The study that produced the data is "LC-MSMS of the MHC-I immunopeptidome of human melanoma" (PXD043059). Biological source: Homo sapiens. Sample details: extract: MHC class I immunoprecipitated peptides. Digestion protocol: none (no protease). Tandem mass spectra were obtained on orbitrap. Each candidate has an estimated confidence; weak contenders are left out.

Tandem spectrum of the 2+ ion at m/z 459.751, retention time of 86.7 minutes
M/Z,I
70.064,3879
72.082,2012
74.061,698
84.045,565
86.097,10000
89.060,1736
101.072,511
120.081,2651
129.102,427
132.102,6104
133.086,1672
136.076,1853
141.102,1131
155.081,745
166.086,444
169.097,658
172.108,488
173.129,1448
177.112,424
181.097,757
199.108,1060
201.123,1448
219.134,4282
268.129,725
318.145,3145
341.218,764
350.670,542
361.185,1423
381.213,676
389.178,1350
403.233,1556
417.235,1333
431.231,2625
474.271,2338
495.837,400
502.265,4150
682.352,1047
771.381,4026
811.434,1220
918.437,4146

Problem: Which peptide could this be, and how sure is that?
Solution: APGYLPTSL - confident

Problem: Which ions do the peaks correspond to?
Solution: immonium P at 70.064 | immonium T at 74.061 | immonium L/I at 86.097 | y1 at 132.102 | immonium Y at 136.076 | a2 at 141.102 | internal-PG at 155.081 | b2 at 169.097 | internal-PT-H2O at 181.097 | internal-PT at 199.108 | y2-H2O at 201.123 | y2 at 219.134 | internal-PGY at 318.145 | a4 at 361.185 | b4 at 389.178 | y4 at 417.235 | internal-PGYL at 431.231 | a5 at 474.271 | b5 at 502.265 | b7-H2O at 682.352